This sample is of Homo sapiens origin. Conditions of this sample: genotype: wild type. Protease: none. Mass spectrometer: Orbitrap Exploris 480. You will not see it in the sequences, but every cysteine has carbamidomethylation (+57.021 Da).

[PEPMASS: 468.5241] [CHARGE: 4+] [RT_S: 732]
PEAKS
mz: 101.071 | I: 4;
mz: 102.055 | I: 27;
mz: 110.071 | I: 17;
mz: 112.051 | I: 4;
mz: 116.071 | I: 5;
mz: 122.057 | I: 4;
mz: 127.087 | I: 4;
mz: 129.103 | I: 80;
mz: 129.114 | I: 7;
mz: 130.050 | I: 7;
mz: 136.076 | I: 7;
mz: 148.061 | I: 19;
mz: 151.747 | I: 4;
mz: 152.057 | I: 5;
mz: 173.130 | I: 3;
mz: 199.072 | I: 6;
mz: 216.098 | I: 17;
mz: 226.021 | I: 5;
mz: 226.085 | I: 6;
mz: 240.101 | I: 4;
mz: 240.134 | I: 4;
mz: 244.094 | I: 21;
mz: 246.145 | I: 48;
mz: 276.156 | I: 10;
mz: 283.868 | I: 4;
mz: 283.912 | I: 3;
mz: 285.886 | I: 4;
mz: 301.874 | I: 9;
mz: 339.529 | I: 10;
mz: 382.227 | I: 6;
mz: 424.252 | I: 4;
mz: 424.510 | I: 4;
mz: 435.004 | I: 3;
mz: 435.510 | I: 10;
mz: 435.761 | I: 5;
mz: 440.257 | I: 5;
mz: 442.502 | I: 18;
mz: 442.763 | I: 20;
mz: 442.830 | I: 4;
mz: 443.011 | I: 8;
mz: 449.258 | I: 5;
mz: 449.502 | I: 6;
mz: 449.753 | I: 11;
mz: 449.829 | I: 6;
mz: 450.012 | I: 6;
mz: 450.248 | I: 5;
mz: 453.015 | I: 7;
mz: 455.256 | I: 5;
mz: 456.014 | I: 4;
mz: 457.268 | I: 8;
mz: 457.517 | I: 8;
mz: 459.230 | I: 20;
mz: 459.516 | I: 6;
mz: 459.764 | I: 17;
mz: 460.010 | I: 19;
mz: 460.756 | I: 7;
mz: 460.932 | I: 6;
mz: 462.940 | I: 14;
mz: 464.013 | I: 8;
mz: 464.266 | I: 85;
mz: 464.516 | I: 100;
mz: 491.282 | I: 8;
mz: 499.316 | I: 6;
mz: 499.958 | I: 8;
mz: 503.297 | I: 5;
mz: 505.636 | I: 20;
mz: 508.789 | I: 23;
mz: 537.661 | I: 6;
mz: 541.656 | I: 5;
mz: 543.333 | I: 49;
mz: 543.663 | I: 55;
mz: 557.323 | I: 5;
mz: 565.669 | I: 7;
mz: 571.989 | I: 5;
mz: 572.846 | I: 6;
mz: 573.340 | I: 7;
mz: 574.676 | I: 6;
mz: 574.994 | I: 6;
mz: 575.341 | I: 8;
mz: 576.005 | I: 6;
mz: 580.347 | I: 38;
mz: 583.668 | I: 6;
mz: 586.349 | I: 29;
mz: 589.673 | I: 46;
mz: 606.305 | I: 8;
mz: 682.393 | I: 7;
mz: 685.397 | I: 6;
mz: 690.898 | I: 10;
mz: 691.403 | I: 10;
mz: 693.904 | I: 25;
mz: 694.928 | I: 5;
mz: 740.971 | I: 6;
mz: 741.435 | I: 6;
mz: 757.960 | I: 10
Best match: NEIKLEKPKGKDSKKE
Reliability: 99%
Molecular formula: C81H143N23O27 | Theoretical neutral mass: 1870.0524 Da | Mass error: +8.0 ppm | Explained intensity: 56% | Bonds covered: 10 of 15 | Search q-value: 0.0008 | Organism: Homo sapiens | Neutral mass: 1870.067 Da
Assignments:
464.516: prec-NH3^4+i
464.266: prec-NH3^4
543.663: y14^3+i
543.333: y14^3
246.145: y4^2
580.347: b5-H2O
586.349: y15^3
102.055: imm E
693.904: y12^2
508.789: y9^2
244.094: b2
505.636: y13^3
148.061: y1
216.098: a2
462.940: y12^3
276.156: y2
339.529: y9^3
691.403: b12^2+i
690.898: b12^2
757.960: y13^2
606.305: y5
575.341: b15^3
491.282: y4
464.013: prec-H2O^4
682.393: b12-NH3^2
130.050: y1-H2O
382.227: y10^3
226.085: b2-H2O
685.397: y12-NH3^2
572.846: y10^2
460.932: b12^3